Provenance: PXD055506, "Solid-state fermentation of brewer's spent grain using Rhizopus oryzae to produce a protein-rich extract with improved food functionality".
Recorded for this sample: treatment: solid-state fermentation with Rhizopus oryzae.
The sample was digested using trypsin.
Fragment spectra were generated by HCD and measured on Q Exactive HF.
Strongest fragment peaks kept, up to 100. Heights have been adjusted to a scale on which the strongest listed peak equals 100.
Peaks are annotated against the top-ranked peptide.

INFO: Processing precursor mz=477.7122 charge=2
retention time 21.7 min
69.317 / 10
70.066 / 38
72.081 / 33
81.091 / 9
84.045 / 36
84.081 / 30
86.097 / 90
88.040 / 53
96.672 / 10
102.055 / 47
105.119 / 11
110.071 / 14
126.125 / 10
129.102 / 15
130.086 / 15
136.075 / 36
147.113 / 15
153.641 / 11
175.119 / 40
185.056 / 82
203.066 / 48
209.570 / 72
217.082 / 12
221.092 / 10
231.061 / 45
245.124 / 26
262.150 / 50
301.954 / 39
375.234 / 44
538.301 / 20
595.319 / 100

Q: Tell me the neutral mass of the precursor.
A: Mass (neutral) 953.410 Da, computed as (m/z − 1.00728) × 2.

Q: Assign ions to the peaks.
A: 175.119 y1 | 262.150 y2 | 375.234 y3 | 538.301 y4 | 595.319 y5 | 231.061 b2 | 245.124 y2-NH3 | 88.040 a1 | 203.066 a2 | 221.092 int. GY | 84.045 imm(E-H2O) | 86.097 imm(L/I) | 102.055 imm(E) | 136.075 imm(Y)

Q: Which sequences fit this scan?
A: DDEGYLSR
Reliability: almost certain, 99%

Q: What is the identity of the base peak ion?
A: The ion y5 accounts for m/z 595.319: the last 5 residues (GYLSR), charge 1+.

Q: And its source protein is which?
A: Caleosin (LOC123430511, A0A8I6XDR0, Hordeum vulgare), residues 268 to 275; it is shared, with other genes numbering 1.